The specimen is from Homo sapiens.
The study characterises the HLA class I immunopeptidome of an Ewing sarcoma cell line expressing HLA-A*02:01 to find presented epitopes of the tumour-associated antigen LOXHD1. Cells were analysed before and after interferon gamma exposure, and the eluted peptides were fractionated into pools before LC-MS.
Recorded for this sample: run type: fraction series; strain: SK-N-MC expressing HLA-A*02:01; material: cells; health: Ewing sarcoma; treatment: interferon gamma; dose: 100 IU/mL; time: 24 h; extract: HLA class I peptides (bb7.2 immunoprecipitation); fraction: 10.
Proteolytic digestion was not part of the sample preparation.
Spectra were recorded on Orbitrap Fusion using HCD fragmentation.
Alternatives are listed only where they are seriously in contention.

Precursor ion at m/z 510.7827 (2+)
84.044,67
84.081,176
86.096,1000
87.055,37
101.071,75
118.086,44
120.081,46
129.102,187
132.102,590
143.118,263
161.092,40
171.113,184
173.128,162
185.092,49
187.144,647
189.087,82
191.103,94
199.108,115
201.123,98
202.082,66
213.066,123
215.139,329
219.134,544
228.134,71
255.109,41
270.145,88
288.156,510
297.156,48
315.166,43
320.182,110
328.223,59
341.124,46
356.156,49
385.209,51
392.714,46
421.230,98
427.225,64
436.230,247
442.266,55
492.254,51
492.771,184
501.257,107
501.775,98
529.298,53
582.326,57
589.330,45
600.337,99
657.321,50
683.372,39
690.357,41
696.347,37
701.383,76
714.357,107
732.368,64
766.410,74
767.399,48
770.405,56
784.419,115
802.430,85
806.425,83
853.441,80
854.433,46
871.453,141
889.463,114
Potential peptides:
#1 TLLNSATTSL, probability 99%
Molecular formula: C43H77N11O17; Calculated monoisotopic mass: 1019.5499 Da; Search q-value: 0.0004; From protein: T-complex protein 1 subunit delta (CCT4, P50991); Position in protein: 162-171; Protein's organism: Homo sapiens; Order not fixed by the main ion series: T1-L2
Peak annotations:
| m/z | ion |
|---|---|
| 86.096 | imm. L/I |
| 87.055 | imm. N |
| 132.102 | y1 |
| 161.092 | internal-TS-28 |
| 187.144 | a2 |
| 189.087 | internal-TS |
| 201.123 | y2-18 |
| 202.082 | internal-NS |
| 215.139 | b2 |
| 219.134 | y2 |
| 228.134 | internal-LN |
| 297.156 | internal-LNS-18 |
| 315.166 | internal-LNS |
| 320.182 | y3 |
| 328.223 | b3 |
| 421.230 | y4 |
| 442.266 | b4 |
| 501.775 | parent-18^2+ |
| 529.298 | b5 |
| 582.326 | b6-18 |
| 600.337 | b6 |
| 683.372 | b7-18 |
| 701.383 | b7 |
| 784.419 | b8-18 |
| 802.430 | b8 |
| 806.425 | y8 |
| 871.453 | b9-18 |
| 889.463 | b9 |